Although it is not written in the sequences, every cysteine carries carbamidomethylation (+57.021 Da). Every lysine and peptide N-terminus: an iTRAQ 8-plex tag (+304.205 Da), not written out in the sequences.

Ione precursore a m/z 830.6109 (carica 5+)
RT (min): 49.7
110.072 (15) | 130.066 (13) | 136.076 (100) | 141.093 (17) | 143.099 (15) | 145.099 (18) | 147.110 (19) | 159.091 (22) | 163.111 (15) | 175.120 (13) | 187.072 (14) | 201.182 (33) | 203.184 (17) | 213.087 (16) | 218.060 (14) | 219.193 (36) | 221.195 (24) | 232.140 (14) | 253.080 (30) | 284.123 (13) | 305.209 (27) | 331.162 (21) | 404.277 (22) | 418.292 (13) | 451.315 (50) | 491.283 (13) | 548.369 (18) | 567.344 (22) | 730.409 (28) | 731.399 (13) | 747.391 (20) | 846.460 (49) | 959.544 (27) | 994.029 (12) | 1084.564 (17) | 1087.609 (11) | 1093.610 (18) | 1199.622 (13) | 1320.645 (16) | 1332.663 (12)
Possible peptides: {"VYYPNAAYAQDVAEDGMPHKPYILLSGDDDGR": "60%"}
Neutral mass: 4148.018 Da
Assignments:
136.076  imm(Y)
730.409  b(3)
404.277  b(1)
567.344  b(2)
1320.645  y(12)
110.072  imm(H)
232.140  y(2)
175.120  y(1)
994.029  y(15)++

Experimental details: Sample organism: Penaeus vannamei. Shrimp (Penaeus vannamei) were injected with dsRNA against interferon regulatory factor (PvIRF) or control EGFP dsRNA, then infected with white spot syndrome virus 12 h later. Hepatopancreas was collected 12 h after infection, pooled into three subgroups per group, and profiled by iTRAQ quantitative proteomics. Experimental condition: material: hepatopancreas; treatment: white spot syndrome virus infection; time: 12 h post infection. The proteins underwent trypsin digestion. Mass spectrometer: Q Exactive HF.